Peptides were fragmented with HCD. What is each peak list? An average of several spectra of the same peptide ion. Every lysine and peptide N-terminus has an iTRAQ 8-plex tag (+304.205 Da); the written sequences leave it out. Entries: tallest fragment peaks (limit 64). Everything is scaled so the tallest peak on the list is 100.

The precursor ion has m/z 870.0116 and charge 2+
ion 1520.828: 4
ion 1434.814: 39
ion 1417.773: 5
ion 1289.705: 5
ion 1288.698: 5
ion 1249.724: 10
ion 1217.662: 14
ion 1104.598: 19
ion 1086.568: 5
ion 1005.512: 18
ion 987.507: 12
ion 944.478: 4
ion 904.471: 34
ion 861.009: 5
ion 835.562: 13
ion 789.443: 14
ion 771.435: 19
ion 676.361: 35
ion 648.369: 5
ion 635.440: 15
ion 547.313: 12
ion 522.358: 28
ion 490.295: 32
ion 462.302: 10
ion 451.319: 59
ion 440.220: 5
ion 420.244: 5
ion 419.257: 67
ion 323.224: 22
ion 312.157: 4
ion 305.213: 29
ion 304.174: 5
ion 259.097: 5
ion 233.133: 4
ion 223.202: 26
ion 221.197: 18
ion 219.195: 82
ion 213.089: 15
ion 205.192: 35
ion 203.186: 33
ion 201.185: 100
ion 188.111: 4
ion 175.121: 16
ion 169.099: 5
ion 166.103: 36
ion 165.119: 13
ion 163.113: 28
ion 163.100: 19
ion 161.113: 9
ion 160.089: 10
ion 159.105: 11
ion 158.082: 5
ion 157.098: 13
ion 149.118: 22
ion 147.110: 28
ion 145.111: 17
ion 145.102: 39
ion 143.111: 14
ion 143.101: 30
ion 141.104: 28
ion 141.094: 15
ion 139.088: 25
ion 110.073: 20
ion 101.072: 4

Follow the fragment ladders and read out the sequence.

At charge 2+, a precursor m/z of 870.0116 gives a neutral mass of 1738.009 Da.

y ions: C-terminus first, starting mass water plus a proton (19.018):
y1 451.319: +432.301 = K(+304.21)
y2 522.358: +71.039 = A
y3 635.440: +113.082 = L/I
y5 835.562: +200.122 = perhaps L/I + S, or T + V (order unknown)
y? 1249.724: +414.162 = residues left unassigned
MH+ minus the last y ion: 489.29 = perhaps A + N, or G + Q, after taking off the terminal +304.21 (order unknown)

The b series is read from the N-terminus and starts from a proton (1.007):
b1 419.257: +418.250 = N with the terminal +304.21
b2 490.295: +71.038 = A
b3 547.313: +57.018 = G
b4 676.361: +129.048 = E
b5 789.443: +113.082 = L/I
b6 904.471: +115.028 = D
b7 1005.512: +101.041 = T
b8 1104.598: +99.086 = V
b9 1217.662: +113.064 = L/I
b10 1288.698: +71.036 = A
Last b ion to whole peptide (MH+, less water): 432.31 = K(+304.21)

It matches NAGELDTVLAK, which is 1738.009 Da by calculation. Caveat: nothing in these steps tells L from I.

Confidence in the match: secure, 99%
Peak annotations: intact tag (305.21), b1 (419.26), y1 (451.32), a2 (462.30), b2 (490.30), y2 (522.36), b3 (547.31), y3 (635.44), a4 (648.37), b4 (676.36), b5-H2O (771.44), b5 (789.44), y5 (835.56), precursor-H2O++ (861.01), b6 (904.47), b7-H2O (987.51), b7 (1005.51), b8-H2O (1086.57), b8 (1104.60), b9 (1217.66), y9 (1249.72), b10 (1288.70), b10 isotope (1289.71)